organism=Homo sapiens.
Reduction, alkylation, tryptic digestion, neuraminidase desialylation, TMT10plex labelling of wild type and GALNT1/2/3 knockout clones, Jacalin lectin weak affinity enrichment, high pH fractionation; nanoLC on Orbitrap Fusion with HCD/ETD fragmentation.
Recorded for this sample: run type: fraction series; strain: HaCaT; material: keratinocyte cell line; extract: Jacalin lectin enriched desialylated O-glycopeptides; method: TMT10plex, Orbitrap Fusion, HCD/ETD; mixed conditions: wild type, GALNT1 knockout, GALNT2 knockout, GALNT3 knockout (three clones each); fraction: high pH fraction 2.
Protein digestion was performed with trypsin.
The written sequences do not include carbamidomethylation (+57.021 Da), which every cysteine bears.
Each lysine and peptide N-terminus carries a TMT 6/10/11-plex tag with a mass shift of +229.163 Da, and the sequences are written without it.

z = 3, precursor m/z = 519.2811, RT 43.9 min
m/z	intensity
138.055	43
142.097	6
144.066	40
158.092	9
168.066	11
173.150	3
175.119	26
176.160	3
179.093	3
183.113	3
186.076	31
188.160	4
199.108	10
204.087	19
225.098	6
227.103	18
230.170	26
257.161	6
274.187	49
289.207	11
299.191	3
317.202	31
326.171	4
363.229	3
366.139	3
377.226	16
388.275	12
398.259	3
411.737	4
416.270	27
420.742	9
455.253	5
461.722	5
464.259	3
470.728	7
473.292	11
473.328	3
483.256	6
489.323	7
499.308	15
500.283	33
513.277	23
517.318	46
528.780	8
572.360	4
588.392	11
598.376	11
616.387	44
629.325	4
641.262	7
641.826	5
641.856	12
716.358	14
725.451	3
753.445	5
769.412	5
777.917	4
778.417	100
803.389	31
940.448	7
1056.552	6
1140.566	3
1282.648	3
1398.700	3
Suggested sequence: SVTVHSSEPEVR
Confidence in the match: 99%
Could also be: none close
Calculated monoisotopic mass: 1554.8205 Da | Error: +0.6 ppm | Matched intensity: 75% | Bond coverage: 10 of 11 | Observed mass: 1554.821 Da | Residues the ladder does not order: P9-E10
Peak annotations: precursor 2+ at 778.417, y2 at 274.187, b3 at 517.318, b4 at 616.387, y4 at 500.283, b1 at 317.202, y7 at 803.389, b2 at 416.270, y1 at 175.119, intact tag at 230.170, precursor-H2O 3+ at 513.277, internal EP at 227.103, b5 2+ at 377.226, b3-H2O at 499.308, y6 at 716.358, a2 at 388.275, b4-H2O at 598.376, a1 at 289.207, a4 at 588.392, internal EP-CO at 199.108, b6 2+ at 420.742, y1-NH3 at 158.092, b8 2+ at 528.780, y8 2+ at 470.728, a3 at 489.323, y8 at 940.448, internal HS at 225.098, y2-NH3 at 257.161, y4-NH3 at 483.256, b8 at 1056.552, y8-H2O 2+ at 461.722, b10 2+ at 641.826, b5 at 753.445, b7-H2O 2+ at 455.253, y5 at 629.325, internal PEV at 326.171, b6-H2O 2+ at 411.737, b2-H2O at 398.259, a5 at 725.451, b7 2+ at 464.259, b10 at 1282.648, y10 at 1140.566